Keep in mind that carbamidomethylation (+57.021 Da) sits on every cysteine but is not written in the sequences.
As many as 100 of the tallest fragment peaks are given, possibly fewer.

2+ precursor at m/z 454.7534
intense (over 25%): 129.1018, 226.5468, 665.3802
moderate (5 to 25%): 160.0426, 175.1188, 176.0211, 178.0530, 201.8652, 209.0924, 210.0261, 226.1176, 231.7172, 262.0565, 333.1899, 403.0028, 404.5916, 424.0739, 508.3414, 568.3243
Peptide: DKPFVFR (confidence 0.95)
Theoretical neutral mass: 907.4916 Da
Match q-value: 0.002
Protein's organism: Fervidobacterium islandicum
Neutral mass: 907.492 Da
Order not shown by the fragments: D1-K2, F4-F6
Fragment ions: 665.38 [y5], 568.32 [y4], 226.12 [b2-H2O], 333.19 [y5 2+], 175.12 [y1]

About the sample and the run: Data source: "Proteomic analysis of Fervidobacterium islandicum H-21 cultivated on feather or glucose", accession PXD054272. This one is from Fervidobacterium islandicum. Sample conditions: strain: H-21; genome: CP126499. The protease here was trypsin. The spectra were recorded on Orbitrap Exploris 480.